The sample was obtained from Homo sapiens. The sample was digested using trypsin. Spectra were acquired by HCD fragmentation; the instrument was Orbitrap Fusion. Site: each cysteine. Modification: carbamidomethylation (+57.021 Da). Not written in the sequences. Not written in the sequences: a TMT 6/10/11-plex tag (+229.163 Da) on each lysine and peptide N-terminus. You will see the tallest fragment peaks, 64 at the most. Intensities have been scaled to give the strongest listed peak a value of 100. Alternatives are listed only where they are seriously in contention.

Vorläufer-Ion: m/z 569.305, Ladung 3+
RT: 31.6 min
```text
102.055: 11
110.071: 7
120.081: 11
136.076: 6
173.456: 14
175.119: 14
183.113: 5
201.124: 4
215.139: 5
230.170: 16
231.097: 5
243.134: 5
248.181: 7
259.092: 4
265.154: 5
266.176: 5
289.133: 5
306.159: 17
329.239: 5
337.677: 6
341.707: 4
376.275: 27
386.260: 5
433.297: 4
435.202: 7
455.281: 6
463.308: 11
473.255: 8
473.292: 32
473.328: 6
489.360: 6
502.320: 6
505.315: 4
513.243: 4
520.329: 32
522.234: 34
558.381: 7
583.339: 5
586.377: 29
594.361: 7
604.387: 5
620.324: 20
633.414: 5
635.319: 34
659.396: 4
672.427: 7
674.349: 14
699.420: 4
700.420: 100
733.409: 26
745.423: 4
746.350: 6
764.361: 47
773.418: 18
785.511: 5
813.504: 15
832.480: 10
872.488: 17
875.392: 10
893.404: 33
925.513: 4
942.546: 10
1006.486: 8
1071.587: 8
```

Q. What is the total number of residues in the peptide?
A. It contains 13 residues.

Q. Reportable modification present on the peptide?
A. No modification to report.

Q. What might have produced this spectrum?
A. VGSLNLEELSEMR (almost certain)

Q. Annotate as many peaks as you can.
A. 102.055 imm E, 175.119 y_1, 183.113 internal-SL-H2O, 201.124 internal-SL, 215.139 internal-LE-CO, 230.170 whole tag, 231.097 internal-EE-CO, 243.134 internal-LE, 259.092 internal-EE, 289.133 y_2-NH3, 306.159 y_2, 329.239 b_1, 386.260 b_2, 435.202 y_3, 455.281 b_3-H2O, 473.292 b_3, 522.234 y_4, 558.381 a_4, 586.377 b_4, 635.319 y_5, 672.427 a_5, 700.420 b_5, 746.350 y_6-H2O, 764.361 y_6, 785.511 a_6, 813.504 b_6, 875.392 y_7-H2O, 893.404 y_7, 925.513 b_7-NH3, 942.546 b_7, 1006.486 y_8, 1071.587 b_8

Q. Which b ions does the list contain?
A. b1, b2, b3, b4, b5, b6, b7 and b8.

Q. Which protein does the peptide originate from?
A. Protein OS-9 (OS9, Q13438), residues 28 to 40.